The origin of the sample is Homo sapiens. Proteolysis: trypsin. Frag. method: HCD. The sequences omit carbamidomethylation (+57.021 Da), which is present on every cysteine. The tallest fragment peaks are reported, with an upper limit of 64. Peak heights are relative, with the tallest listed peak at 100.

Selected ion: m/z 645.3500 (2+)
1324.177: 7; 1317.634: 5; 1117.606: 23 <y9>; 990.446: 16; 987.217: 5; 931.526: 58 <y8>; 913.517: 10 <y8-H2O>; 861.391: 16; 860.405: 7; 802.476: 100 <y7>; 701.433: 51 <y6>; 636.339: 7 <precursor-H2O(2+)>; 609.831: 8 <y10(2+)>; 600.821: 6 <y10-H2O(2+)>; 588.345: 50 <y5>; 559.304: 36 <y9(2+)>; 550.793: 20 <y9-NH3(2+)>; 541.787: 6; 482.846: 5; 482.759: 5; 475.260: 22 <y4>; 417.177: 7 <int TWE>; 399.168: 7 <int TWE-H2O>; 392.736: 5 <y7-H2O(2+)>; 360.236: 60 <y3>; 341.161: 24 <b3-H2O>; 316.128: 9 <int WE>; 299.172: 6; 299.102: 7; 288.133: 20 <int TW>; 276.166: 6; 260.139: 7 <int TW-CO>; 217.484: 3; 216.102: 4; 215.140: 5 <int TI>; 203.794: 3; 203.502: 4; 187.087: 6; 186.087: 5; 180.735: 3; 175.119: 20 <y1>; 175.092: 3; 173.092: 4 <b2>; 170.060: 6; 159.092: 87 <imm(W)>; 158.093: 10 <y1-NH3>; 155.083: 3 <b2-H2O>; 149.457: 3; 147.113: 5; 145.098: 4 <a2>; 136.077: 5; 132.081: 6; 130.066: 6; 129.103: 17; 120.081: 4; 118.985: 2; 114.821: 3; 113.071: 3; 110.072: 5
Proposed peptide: ATWETILDGKR
Reliability: 90%
Other candidates: none
Modified residues: none
Share of listed intensity explained: 78%
Backbone bonds with an ion: 9 of 10
Protein match: Polycomb protein SUZ12 (SUZ12, Q15022)
Residues: 332-342
Measured neutral mass: 1288.685 Da
Residues whose order the peaks leave open: G9-K10